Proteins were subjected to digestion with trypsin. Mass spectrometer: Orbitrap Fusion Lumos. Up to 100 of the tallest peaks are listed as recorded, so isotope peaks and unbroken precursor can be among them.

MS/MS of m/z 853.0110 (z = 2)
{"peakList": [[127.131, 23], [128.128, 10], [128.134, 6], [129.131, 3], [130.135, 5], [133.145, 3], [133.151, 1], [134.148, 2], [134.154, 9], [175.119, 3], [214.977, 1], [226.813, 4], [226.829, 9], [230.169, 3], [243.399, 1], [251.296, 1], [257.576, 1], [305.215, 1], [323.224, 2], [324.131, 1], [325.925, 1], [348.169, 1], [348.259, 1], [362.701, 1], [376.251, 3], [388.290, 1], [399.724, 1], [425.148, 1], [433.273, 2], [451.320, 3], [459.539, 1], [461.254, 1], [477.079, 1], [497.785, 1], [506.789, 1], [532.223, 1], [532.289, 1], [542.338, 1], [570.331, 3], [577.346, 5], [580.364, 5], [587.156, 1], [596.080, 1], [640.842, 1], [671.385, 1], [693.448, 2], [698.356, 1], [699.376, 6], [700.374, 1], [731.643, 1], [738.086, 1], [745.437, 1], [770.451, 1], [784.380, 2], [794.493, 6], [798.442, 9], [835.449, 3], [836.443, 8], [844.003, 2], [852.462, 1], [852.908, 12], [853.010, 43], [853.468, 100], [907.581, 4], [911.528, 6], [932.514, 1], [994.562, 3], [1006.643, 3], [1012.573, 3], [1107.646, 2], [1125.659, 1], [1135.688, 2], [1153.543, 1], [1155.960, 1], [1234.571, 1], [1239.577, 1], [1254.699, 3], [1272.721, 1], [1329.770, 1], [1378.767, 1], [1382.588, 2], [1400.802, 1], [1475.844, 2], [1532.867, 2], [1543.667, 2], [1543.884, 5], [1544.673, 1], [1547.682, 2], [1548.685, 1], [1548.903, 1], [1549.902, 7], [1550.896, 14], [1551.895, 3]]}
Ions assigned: 451.320 -> y1 +K[+304.2071] | 580.364 -> y2 +E | 693.448 -> y3 +I | 794.493 -> y4 +T | 907.581 -> y5 +I | 1006.643 -> y6 +V | 1135.688 -> y7 +E | 1329.770 -> y9 +GH | 376.251 -> b1 +[+304.2071]-A | 433.273 -> b2 +G | 570.331 -> b3 +H | 699.376 -> b4 +E | 798.442 -> b5 +V | 399.724 -> b5++ | 911.528 -> b6 +I | 1012.573 -> b7 +T | 506.789 -> b7++ | 1125.659 -> b8 +I | 1254.699 -> b9 +E | 994.562 -> b7-H2O | 497.785 -> b7-H2O++ | 1107.646 -> b8-H2O | 348.259 -> a1 | 542.338 -> a3 | 770.451 -> a5 | 844.003 -> precursor-H2O++ | 853.010 -> precursor++ | 324.131 -> internal GHE | 305.215 -> whole tag | 127.131 -> tag reporter | 128.128 -> tag reporter | 128.134 -> tag reporter | 129.131 -> tag reporter | 130.135 -> tag reporter | 133.145 -> tag reporter | 133.151 -> tag reporter | 134.148 -> tag reporter | 134.154 -> tag reporter | 700.374 -> b4 iso1
First choice: [+304.2071]-AGHEVITIEK[+304.2071] - 0.99
PTMs: a TMTpro tag on the N-terminus and a TMTpro tag on K10
Error: +0.4 ppm
Share of listed intensity explained: 46%
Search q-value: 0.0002
Order not shown by the fragments: none